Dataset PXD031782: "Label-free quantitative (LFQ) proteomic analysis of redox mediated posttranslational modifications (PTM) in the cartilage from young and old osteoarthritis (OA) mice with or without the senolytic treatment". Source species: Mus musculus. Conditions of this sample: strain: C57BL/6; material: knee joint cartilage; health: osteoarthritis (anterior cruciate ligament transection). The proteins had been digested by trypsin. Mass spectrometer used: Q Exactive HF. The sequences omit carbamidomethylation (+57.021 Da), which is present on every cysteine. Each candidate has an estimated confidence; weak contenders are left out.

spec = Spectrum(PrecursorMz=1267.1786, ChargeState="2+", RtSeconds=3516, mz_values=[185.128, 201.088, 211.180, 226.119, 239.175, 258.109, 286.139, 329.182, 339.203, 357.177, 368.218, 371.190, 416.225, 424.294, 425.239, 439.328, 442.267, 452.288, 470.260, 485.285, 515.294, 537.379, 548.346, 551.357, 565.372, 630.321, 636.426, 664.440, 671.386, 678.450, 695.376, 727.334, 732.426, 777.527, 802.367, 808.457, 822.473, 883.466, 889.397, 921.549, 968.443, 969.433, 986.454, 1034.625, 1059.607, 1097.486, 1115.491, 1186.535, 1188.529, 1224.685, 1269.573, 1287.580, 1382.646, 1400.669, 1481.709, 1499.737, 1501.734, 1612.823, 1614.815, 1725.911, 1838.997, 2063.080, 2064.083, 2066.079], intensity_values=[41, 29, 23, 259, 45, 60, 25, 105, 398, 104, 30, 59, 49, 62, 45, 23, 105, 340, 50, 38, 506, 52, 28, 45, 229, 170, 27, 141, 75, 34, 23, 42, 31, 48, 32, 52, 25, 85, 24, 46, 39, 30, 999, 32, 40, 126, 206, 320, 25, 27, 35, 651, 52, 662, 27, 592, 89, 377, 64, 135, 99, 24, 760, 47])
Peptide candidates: {"IAEGVPQLLIVLTAEPSGDDVRGPS": "firm"}
Monoisotopic mass: 2532.3435 Da | Backbone bonds with an ion: 17 of 24 | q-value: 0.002 | Protein match: Collagen alpha-3(VI) chain (Col6a3, E9PWQ3) | Location: 1125-1149 | Stretches of unproven order: I1-A2, E3-G4, P6-Q7, G18-D19, R22-S25
Fragment assignments: {"416.225": "y4", "515.294": "y5", "630.321": "y6", "802.367": "y8", "889.397": "y9", "986.454": "y10", "1115.491": "y11", "1186.535": "y12", "1287.580": "y13", "1400.669": "y14", "1499.737": "y15", "1612.823": "y16", "1725.911": "y17", "1838.997": "y18", "2064.083": "y20", "185.128": "b2", "371.190": "b4", "470.260": "b5", "695.376": "b7", "808.457": "b8", "921.549": "b9", "1034.625": "b10", "727.334": "y7-18", "968.443": "y10-18", "969.433": "y10-17", "1097.486": "y11-18", "1269.573": "y13-18", "1382.646": "y14-18", "1481.709": "y15-18", "442.267": "a5", "201.088": "AE internal", "226.119": "PQ internal", "258.109": "AEG internal", "286.139": "EGV internal", "339.203": "PQL internal", "357.177": "AEGV internal", "439.328": "LLIV internal", "452.288": "PQLL internal", "565.372": "PQLLI internal", "664.440": "PQLLIV internal"}